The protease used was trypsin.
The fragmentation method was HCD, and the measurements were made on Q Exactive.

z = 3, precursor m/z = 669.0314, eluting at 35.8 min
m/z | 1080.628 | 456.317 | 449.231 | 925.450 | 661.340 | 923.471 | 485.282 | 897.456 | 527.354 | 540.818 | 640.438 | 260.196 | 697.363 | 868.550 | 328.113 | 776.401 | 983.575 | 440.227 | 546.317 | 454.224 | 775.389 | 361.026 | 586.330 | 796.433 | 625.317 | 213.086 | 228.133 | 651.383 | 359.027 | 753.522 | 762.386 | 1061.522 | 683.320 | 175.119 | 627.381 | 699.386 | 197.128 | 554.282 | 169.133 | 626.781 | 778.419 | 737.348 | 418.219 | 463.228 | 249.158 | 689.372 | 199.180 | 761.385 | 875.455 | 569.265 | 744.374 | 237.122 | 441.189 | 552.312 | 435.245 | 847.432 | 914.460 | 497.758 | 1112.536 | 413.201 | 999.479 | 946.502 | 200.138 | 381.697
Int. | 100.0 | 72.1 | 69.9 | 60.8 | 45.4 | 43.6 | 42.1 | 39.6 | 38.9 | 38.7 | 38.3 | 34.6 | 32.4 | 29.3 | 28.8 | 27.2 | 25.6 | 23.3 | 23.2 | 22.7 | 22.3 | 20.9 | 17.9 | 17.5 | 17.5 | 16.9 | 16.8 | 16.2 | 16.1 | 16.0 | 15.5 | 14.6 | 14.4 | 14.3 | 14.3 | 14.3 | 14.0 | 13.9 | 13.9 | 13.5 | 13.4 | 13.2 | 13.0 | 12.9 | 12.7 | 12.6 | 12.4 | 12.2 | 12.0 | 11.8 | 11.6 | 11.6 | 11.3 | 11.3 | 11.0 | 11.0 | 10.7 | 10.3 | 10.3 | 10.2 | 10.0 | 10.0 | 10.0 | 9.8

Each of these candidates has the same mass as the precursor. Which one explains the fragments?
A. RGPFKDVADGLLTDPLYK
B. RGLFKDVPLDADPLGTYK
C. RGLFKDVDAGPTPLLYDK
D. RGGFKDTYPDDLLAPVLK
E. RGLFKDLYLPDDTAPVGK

Answer: D

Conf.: 99%
Peak annotations: 169.133 -> int PV-CO; 197.128 -> int PV; 213.086 -> int PD; 260.196 -> y2; 328.113 -> int PDD; 381.697 -> b7++; 418.219 -> b4; 454.224 -> b8-H2O++; 456.317 -> y4; 463.228 -> b8++; 527.354 -> y5; 540.818 -> y10++; 546.317 -> b5; 554.282 -> int PDDLL; 569.265 -> b10++; 625.317 -> int PDDLLA; 626.781 -> b11++; 640.438 -> y6; 661.340 -> b6; 683.320 -> b12++; 744.374 -> b7-H2O; 753.522 -> y7; 762.386 -> b7; 775.389 -> b14++; 868.550 -> y8; 897.456 -> a8; 925.450 -> b8; 983.575 -> y9; 1080.628 -> y10